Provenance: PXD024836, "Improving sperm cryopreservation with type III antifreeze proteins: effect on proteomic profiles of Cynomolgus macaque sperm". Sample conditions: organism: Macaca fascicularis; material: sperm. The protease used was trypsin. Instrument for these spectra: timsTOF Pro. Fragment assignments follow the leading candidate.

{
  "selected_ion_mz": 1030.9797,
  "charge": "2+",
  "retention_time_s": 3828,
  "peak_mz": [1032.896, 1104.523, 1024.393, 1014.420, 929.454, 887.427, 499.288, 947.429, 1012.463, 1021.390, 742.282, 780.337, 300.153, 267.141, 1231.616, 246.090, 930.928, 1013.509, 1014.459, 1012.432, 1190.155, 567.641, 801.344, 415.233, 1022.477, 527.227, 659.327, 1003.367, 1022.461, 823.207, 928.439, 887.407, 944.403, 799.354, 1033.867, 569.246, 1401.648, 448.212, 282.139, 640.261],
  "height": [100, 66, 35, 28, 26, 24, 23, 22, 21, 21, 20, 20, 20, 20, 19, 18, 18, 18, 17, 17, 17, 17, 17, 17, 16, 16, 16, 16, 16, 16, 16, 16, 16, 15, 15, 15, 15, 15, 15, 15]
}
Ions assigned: b3-NH3 282.14; b8 887.43; y8 947.43; parent-NH3(2+) 1022.48
Candidate: NIADLMTQAGVEELEGENK (0.60)
Measured neutral mass: 2059.945 Da